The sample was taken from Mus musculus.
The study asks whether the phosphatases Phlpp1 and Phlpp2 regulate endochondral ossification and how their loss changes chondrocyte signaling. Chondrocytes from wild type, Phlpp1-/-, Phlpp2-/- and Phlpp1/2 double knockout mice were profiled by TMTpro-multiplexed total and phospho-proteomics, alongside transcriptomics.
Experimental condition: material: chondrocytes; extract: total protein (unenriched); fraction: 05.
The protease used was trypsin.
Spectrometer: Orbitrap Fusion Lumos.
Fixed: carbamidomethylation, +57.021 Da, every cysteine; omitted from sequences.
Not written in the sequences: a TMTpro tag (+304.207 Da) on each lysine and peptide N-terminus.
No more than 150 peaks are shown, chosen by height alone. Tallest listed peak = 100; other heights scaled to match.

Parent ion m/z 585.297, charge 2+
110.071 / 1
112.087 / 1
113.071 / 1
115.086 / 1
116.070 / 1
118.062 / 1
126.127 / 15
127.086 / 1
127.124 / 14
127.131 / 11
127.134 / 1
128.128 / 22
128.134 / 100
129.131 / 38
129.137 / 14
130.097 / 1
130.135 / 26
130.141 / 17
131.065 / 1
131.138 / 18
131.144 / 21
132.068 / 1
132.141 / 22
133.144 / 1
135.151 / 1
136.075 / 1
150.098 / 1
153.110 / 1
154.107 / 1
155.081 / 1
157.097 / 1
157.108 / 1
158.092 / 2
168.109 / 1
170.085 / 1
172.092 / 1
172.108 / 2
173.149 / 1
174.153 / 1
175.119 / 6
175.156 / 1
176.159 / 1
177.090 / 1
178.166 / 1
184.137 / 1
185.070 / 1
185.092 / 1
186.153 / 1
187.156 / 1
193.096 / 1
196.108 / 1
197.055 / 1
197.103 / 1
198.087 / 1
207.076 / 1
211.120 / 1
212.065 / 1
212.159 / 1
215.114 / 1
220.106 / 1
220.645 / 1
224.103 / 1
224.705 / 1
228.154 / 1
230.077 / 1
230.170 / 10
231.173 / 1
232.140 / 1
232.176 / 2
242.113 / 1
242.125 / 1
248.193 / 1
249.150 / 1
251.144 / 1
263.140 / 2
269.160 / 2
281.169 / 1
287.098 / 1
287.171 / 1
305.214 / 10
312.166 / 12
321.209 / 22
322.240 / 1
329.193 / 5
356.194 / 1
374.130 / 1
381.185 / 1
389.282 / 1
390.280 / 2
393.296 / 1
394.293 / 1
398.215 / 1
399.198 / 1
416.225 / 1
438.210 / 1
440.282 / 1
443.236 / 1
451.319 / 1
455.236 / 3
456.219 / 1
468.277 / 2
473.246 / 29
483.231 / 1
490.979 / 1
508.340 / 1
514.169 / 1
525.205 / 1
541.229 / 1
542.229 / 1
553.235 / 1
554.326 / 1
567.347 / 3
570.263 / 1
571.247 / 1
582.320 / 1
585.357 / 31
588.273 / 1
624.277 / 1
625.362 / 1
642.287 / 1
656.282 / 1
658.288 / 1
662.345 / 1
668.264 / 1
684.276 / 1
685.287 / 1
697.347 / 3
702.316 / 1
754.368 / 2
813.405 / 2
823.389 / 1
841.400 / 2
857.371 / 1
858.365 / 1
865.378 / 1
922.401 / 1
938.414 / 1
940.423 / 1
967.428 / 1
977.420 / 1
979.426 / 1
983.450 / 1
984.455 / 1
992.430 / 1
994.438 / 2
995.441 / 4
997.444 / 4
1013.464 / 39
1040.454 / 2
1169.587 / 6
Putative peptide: YNDGSPGR [99%]
PTMs: only the fixed ones; Theoretical neutral mass: 1168.5797 Da; Bond coverage: 7 of 7; Protein match: Choline transporter-like protein 1 (Slc44a1, Q6X893); Location: 606-613; Neutral mass: 1168.579 Da
Assigned peaks: 112.087 imm(R-17), 126.127 tag reporter, 127.124 tag reporter, 127.131 tag reporter, 127.134 tag reporter, 128.128 tag reporter, 128.134 tag reporter, 129.131 tag reporter, 129.137 tag reporter, 130.135 tag reporter, 130.141 tag reporter, 131.138 tag reporter, 131.144 tag reporter, 132.141 tag reporter, 133.144 tag reporter, 135.151 tag reporter, 136.075 imm(Y), 157.108 y1-18, 158.092 y1-17, 175.119 y1, 215.114 y2-17, 224.103 internal-GSP-18, 232.140 y2, 242.113 internal-GSP, 287.098 internal-NDG, 305.214 cleaved tag, 312.166 y3-17, 329.193 y3, 374.130 internal-NDGS, 398.215 y4-18, 399.198 y4-17, 416.225 y4, 440.282 a1, 455.236 y5-18, 456.219 y5-17, 468.277 b1, 473.246 y5, 554.326 a2, 570.263 y6-18, 571.247 y6-17, 582.320 b2, 588.273 y6, 685.287 y7-17, 697.347 b3, 702.316 y7, 754.368 b4, 813.405 a5, 823.389 b5-18, 841.400 b5, 1169.587 precursor